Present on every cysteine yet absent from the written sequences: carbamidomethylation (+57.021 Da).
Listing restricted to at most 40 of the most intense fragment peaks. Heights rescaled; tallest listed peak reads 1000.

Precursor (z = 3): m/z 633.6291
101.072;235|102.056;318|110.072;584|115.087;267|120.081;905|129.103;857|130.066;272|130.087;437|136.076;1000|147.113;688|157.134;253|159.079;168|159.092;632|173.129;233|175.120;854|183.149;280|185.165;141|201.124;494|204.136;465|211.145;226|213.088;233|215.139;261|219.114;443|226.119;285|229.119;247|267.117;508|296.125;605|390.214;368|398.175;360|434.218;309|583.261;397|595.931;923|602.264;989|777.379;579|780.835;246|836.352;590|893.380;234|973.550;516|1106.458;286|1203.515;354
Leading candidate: LPQGYHPN[+0.9840]DVEEEWGK 99%
Elemental formula: C85H119N21O29; Calculated mass: 1897.8483 Da; Precursor mass error: +9.1 ppm; Organism: Homo sapiens; Residues the ladder does not order: G4-H6, N8-E13
Peak annotations:
101.072;235 "imm(Q)"|102.056;318 "imm(E)"|110.072;584 "imm(H)"|115.087;267 "unassigned"|120.081;905 "unassigned"|129.103;857 "y(1)-H2O"|130.066;272 "unassigned"|130.087;437 "y(1)-NH3"|136.076;1000 "imm(Y)"|147.113;688 "y(1)"|157.134;253 "unassigned"|159.079;168 "unassigned"|159.092;632 "imm(W)"|173.129;233 "unassigned"|175.120;854 "unassigned"|183.149;280 "a(2)"|185.165;141 "unassigned"|201.124;494 "internal-VE-CO"|204.136;465 "y(2)"|211.145;226 "b(2)"|213.088;233 "internal-PN[+0.9840]"|215.139;261 "unassigned"|219.114;443 "unassigned"|226.119;285 "internal-PQ"|229.119;247 "internal-VE"|267.117;508 "unassigned"|296.125;605 "unassigned"|390.214;368 "y(3)"|398.175;360 "unassigned"|434.218;309 "unassigned"|583.261;397 "internal-PQGYH"|595.931;923 "y(15)+++"|602.264;989 "y(10)++"|777.379;579 "unassigned"|780.835;246 "y(13)++"|836.352;590 "y(14)-NH3++"|893.380;234 "y(15)++"|973.550;516 "unassigned"|1106.458;286 "y(9)"|1203.515;354 "y(10)"

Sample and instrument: Biological source: Homo sapiens. Recorded for this sample: method: Q Exactive, LC-MS/MS. Enzyme used for proteolysis: trypsin. Precursor fragmentation: HCD.